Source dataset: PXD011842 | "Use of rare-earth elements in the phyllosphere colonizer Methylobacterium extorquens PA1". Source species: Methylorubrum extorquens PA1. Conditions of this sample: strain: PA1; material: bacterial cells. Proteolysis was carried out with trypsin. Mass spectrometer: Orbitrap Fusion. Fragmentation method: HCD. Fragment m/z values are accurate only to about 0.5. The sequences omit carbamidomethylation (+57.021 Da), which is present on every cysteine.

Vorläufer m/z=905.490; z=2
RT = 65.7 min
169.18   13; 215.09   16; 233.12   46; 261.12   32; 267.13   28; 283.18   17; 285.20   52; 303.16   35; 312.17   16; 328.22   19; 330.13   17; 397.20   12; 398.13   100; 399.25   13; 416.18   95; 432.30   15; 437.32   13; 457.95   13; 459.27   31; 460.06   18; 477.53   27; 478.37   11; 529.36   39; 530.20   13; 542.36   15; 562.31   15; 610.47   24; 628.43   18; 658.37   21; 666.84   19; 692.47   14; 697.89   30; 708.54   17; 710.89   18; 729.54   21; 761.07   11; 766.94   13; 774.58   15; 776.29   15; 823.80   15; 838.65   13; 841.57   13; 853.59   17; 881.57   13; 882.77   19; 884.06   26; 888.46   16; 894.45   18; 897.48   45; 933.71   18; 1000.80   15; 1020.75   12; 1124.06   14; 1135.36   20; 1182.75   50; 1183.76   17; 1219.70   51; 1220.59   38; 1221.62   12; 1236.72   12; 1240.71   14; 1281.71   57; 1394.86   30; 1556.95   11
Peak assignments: 398.13 (y3 +NHK); 853.59 (y7); 542.36 (y9²⁺ +DD); 1182.75 (y10 +V); 1281.71 (y11 +V); 1394.86 (y12 +I); 697.89 (y12²⁺); 303.16 (b3 +[+43.0058]-AST); 416.18 (b4 +L); 529.36 (b5 +I); 628.43 (b6 +V); 267.13 (y2-NH3); 285.20 (b3-H2O); 610.47 (b6-H2O); 399.25 (y3 iso1); 530.20 (b5 iso1); 1183.76 (y10 iso1)
Best match: [+43.0058]-ASTLIVVDDIKVDNHK
Conf.: possible
Other candidates: none close
Neutral mass: 1808.965 Da